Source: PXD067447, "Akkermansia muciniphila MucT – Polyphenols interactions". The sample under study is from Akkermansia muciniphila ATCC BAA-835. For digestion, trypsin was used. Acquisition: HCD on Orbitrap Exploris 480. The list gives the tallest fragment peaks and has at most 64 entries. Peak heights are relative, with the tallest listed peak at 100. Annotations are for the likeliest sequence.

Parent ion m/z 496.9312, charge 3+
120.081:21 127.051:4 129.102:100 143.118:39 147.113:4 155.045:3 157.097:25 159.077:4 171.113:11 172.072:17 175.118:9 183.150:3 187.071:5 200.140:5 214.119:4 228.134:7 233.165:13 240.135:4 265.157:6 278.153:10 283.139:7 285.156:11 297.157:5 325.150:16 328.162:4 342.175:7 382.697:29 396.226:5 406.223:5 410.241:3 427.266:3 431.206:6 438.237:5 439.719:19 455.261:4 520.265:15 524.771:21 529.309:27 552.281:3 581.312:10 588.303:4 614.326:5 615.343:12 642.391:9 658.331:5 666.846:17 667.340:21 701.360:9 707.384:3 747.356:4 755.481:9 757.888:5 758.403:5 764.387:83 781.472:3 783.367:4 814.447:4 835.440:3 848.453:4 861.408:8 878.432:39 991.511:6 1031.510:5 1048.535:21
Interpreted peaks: 175.118 = y1 +R; 406.223 = y3 +CK; 520.265 = y4 +N; 667.340 = y5 +F; 764.387 = y6 +P; 382.697 = y6(2+); 878.432 = y7 +N; 439.719 = y7(2+); 991.511 = y8 +L; 1048.535 = y9 +G; 524.771 = y9(2+); 581.312 = y10(2+) +L; 666.846 = y12(2+) +GN; 157.097 = b2 +GV; 214.119 = b3 +G; 328.162 = b4 +N; 747.356 = y6-17; 861.408 = y7-17; 431.206 = y7-17(2+); 1031.510 = y9-17; 658.331 = y12-17(2+); 707.384 = b8-18; 129.102 = a2; 143.118 = internal-LG-28; 171.113 = internal-LG; 172.072 = internal-GN; 200.140 = internal-NL-28; 228.134 = internal-NL; 285.156 = internal-GNL; 342.175 = internal-GNLG; 120.081 = immonium F
Shortlist:
  GVGNLGLNPFNCKR - 99%
Modified residues: none; Calculated mass: 1487.7667 Da; Precursor error: +3.4 ppm; Protein match: Branched-chain-amino-acid aminotransferase (ilvE, B2UQ25); Location: 94-107; Protein's organism: Akkermansia muciniphila; Order not shown by the fragments: G1-V2, C12-K13
Probable co-eluting peptide: FLDSSGKLLPGISR (3+), giving 529.309 = y5; 642.391 = y6; 755.481 = y7; 848.453 = b8